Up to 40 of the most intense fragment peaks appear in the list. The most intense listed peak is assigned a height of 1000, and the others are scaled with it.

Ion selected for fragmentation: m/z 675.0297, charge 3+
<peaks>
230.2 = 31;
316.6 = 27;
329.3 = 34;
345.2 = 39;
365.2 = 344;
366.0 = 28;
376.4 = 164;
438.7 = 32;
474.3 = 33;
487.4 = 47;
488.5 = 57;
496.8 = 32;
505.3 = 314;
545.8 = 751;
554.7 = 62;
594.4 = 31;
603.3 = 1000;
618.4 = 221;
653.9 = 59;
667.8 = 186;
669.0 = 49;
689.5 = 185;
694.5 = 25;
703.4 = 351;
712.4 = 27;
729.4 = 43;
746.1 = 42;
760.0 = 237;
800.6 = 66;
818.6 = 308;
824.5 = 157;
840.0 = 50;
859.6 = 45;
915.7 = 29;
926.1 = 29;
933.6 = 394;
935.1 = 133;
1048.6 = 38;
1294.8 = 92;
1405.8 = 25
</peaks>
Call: [TMT6plex]-DRLDFVDDEALEK[TMT6plex] - very strong, 99%
Elemental formula: C83[13C]8H145N19[15N]2O30
Calculated mass: 2022.0675 Da
Precursor error: -0.1 ppm
Explained intensity: 88%
Precursor neutral mass: 2022.067 Da
Residues the ladder does not order: R2-D4
Peak annotations:
<peaks>
230.2 = 31 "?";
316.6 = 27 "?";
329.3 = 34 "?";
345.2 = 39 "?";
365.2 = 344 "b_4++";
366.0 = 28 "?";
376.4 = 164 "y_1";
438.7 = 32 "b_5++";
474.3 = 33 "?";
487.4 = 47 "y_2-H2O";
488.5 = 57 "?";
496.8 = 32 "?";
505.3 = 314 "y_2";
545.8 = 751 "b_7++";
554.7 = 62 "?";
594.4 = 31 "b_8-H2O++";
603.3 = 1000 "b_8++";
618.4 = 221 "y_3";
653.9 = 59 "?";
667.8 = 186 "b_9++";
669.0 = 49 "?";
689.5 = 185 "y_4";
694.5 = 25 "b_10-H2O++";
703.4 = 351 "b_10++";
712.4 = 27 "b_4-NH3";
729.4 = 43 "b_4";
746.1 = 42 "?";
760.0 = 237 "b_11++";
800.6 = 66 "y_5-H2O";
818.6 = 308 "y_5";
824.5 = 157 "b_12++";
840.0 = 50 "y_12++";
859.6 = 45 "b_5-NH3";
915.7 = 29 "?";
926.1 = 29 "?";
933.6 = 394 "y_6";
935.1 = 133 "?";
1048.6 = 38 "y_7";
1294.8 = 92 "y_9";
1405.8 = 25 "b_10"
</peaks>

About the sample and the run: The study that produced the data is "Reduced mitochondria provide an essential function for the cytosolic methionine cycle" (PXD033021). The sample was obtained from Paratrimastix pyriformis. Experimental condition: material: cells; tmt channels: differential centrifugation subcellular fractions (LOPIT). Proteins were cut into peptides with trypsin. The instrument was Orbitrap Fusion, and the fragmentation method was CID. Fragment tolerance: 0.5 m/z.